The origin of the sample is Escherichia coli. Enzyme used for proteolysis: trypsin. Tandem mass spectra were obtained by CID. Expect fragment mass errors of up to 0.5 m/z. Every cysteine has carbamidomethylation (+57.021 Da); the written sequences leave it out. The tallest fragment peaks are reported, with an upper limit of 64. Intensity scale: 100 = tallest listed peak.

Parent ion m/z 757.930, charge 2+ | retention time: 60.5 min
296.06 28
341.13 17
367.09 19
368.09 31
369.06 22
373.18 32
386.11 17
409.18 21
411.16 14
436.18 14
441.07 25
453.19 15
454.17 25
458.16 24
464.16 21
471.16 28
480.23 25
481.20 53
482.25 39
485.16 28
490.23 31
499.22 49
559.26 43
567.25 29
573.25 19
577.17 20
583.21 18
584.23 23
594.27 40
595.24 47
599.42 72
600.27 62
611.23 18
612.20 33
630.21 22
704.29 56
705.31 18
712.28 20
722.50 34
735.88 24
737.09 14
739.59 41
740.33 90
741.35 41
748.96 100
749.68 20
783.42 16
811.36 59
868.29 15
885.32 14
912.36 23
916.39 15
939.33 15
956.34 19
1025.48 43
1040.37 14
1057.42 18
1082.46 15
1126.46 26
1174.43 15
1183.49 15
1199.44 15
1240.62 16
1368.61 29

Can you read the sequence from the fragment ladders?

With m/z 757.930 and charge 2+, the precursor has a neutral mass of 1513.845 Da.

y ions: C-terminus first, starting mass water plus a proton (19.018):
y 490.23: +471.21 = a stretch that the mass alone does not identify
y 704.29: +214.06 = a gap, perhaps D + V, or L/I + T
y 916.39: +212.10 = a gap, perhaps D + P, or L/I + V
y 1174.43: +258.04 = tentatively E + E
Difference between MH+ and the last y ion: 340.42 = a stretch that the mass alone does not identify

b ladder, starting at 1.007 for a proton, read from the N-terminus:
b 341.13: +340.12 = a stretch that the mass alone does not identify
b 599.42: +258.29 = tentatively E + E
b 712.28: +112.86 = L/I
b 811.36: +99.08 = V
b 912.36: +101.00 = T
b 1025.48: +113.12 = L/I
b 1126.46: +100.98 = T
b 1183.49: +57.03 = G
b 1240.62: +57.13 = G
b 1368.61: +127.99 = K/Q
MH+ less water exceeds the last b ion by 128.23, corresponding to K/Q

Sequence with mass gaps: <340.12><258.29>LVTLTGG(K/Q)(K/Q). L stands for leucine or isoleucine, which have the same mass.

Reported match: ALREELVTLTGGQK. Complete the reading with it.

340.12 = ALR (calculated 340.222)
258.29 = EE (calculated 258.085)
Calculated mass 1513.846 Da; observed 1513.845 Da.

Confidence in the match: 99%
Interpreted peaks:
748.96	precursor-18(2+)
599.42	b5
811.36	b7
704.29	y7
1025.48	b9
722.50	y13(2+)
490.23	y5
1368.61	b13
1126.46	b10
912.36	b8
712.28	b6
705.31	y7 M+1
341.13	b3
783.42	a7
1240.62	b12
453.19	b4-17
1174.43	y11
1183.49	b11
916.39	y9